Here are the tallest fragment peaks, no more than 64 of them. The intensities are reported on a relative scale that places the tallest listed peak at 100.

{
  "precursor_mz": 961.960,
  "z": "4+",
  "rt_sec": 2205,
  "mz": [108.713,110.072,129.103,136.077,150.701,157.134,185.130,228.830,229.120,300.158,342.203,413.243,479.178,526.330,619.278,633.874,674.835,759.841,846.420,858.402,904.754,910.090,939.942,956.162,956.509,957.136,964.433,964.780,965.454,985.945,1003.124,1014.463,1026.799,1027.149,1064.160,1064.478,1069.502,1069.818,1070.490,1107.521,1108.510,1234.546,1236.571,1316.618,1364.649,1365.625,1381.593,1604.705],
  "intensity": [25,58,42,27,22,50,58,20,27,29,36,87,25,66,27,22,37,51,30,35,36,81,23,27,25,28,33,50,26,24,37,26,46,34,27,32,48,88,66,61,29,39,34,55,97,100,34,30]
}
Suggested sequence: LALDLIEADYPPEHYNIYPVHFTDGDNIGSDNAR, probability 90%
Modified residues: none
Molecular formula: C172H250N44O57
Monoisotopic mass: 3843.8016 Da
Intensity explained: 44%
Source protein: UPF0229 protein ABC1477 (DEACI_1901, A0A8S0XWT2)
Location: 358-391
Taxon: Acididesulfobacillus acetoxydans
Observed mass: 3843.811 Da
Peak assignments: 110.07: imm(H) | 136.08: imm(Y) | 157.13: a2 | 185.13: b2 | 300.16: int. ALD | 342.20: int. LDL | 413.24: b4 | 479.18: int. EADY | 526.33: b5 | 619.28: y6 | 759.84: y14++ | 846.42: y8 | 910.09: y24+++ | 964.43: y25+++ | 1069.50: y28+++ | 1234.55: y12 | 1364.65: y24++ | 1381.59: y13

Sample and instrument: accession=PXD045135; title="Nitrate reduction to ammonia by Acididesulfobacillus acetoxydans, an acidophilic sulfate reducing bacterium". Derived from Acididesulfobacillus acetoxydans. The proteins had been digested by trypsin. Acquisition details: instrument Orbitrap Exploris 480, fragmentation HCD.